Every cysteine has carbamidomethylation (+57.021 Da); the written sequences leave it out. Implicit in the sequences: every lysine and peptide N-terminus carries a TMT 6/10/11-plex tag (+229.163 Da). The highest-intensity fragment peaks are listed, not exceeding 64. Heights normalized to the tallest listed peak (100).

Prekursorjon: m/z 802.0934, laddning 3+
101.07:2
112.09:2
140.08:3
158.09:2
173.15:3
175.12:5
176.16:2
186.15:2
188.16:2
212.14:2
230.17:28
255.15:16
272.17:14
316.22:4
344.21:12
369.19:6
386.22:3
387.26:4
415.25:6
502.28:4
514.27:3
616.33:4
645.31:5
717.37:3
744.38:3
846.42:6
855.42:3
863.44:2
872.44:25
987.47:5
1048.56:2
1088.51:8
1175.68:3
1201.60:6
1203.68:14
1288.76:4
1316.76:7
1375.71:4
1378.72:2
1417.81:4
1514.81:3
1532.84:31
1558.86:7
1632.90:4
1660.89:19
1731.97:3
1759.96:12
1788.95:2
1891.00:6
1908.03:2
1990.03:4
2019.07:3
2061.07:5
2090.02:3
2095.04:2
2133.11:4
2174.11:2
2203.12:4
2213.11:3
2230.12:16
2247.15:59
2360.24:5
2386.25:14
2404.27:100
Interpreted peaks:
y1 +R: 175.12
y2 +P: 272.17
y3 +N: 386.22
y4 +Q: 514.27
y5 +M: 645.31
y6 +V: 744.38
y7 +Q: 872.44
y8 +D: 987.47
y9 +T: 1088.51
y10 +L: 1201.60
y11 +K: 1558.86
y13 +TE: 1788.95
y15 +SN: 1990.03
y16 +A: 2061.07
b1 +N: 344.21
b2 +A: 415.25
b3 +S: 502.28
b4 +N: 616.33
b5 +T: 717.37
b6 +E: 846.42
b7 +K: 1203.68
b8 +L: 1316.76
b9 +T: 1417.81
b10 +D: 1532.84
b11 +Q: 1660.89
b12 +V: 1759.96
b13 +M: 1891.00
b14 +Q: 2019.07
b15 +N: 2133.11
y1-17: 158.09
y2-17: 255.15
y3-17: 369.19
y7-17: 855.42
b10-18: 1514.81
a1: 316.22
a2: 387.26
a7: 1175.68
a8: 1288.76
a11: 1632.90
a12: 1731.97
parent: 2404.27
Q immonium: 101.07
R-17 immonium: 112.09
tag ion: 230.17
First choice: NASNTEKLTDQVMQNPR
Posterior probability: 0.99
Other contenders: none close
PTMs: only the fixed ones
Calculated monoisotopic mass: 2403.2582 Da
Mass error: +0.1 ppm
Explained intensity: 75%
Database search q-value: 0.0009
Protein match: Nucleosome assembly protein 1-like 4 (NAP1L4, Q99733)
Location: 20-36
Protein's organism: Homo sapiens

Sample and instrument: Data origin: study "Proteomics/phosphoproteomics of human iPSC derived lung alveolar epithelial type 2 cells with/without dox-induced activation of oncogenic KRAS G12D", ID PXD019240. The biological source of the sample is Homo sapiens. Sample details: strain: iPSC line with NKX2-1 GFP and SFTPC tdTomato reporters; material: iPSC-derived alveolar epithelial type 2 cells; genotype: doxycycline-inducible KRAS G12D in AAVS1; extract: whole proteome; tmt mix: doxycycline vs vehicle. Cleaved with trypsin. Mass spectrometer used: Q Exactive HF-X. Fragments with a clear isotope pattern were recalculated as singly charged ions.